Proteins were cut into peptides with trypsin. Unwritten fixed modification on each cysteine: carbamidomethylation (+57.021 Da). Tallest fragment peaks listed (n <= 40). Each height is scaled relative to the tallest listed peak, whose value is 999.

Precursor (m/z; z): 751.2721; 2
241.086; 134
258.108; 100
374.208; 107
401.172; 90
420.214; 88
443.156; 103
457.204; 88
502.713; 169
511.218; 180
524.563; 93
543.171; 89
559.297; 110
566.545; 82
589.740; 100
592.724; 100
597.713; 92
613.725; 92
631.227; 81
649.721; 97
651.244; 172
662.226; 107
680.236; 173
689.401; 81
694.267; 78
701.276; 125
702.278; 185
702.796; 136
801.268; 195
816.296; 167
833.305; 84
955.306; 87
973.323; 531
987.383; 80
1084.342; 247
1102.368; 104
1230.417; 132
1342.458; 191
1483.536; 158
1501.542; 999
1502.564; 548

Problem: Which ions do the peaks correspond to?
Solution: 401.172 = b4, 443.156 = y3, 511.218 = b5-H2O, 680.236 = y11 2+, 701.276 = b7, 702.278 = precursor-H3PO4 2+, 801.268 = y6, 816.296 = b8, 955.306 = y8-H2O, 973.323 = y8, 1084.342 = y9-NH3, 1230.417 = y10, 1501.542 = precursor

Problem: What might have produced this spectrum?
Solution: AAEEQGDDQDS[Phospho]EK - 99%